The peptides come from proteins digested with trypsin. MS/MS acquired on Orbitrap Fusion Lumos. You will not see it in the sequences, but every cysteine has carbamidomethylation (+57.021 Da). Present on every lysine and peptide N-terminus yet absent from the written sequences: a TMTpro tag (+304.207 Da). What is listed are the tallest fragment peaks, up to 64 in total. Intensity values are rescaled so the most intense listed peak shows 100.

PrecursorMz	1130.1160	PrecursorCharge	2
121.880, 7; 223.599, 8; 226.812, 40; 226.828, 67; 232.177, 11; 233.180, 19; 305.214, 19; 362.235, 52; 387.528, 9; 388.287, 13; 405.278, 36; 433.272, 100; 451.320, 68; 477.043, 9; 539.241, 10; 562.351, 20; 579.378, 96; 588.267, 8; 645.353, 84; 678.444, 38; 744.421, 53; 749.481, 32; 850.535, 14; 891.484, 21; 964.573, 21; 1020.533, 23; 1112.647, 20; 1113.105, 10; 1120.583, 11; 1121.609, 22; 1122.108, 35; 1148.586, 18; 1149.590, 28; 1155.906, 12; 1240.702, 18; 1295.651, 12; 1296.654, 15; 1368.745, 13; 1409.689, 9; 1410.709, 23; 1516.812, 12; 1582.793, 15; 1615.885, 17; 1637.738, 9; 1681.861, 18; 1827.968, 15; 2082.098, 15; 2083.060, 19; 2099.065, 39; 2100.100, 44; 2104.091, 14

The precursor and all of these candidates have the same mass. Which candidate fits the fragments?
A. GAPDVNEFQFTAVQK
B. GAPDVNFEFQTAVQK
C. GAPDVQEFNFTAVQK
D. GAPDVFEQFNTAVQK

(D)

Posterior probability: 99%
Matched peaks:
tag ion 305.214
b1+ 362.235
a2+ 405.278
b2+ 433.272
y1+ 451.320
y2-NH3+ 562.351
y2+ 579.378
int(PDVFE) 588.267
b4+ 645.353
y3+ 678.444
b5+ 744.421
y4+ 749.481
y5+ 850.535
b6+ 891.484
y6+ 964.573
b7+ 1020.533
precursor-NH3++ 1121.609
precursor-NH3++ M+1 1122.108
b8+ 1148.586
b9+ 1295.651
b9+ M+1 1296.654
y9+ 1368.745
b10+ 1409.689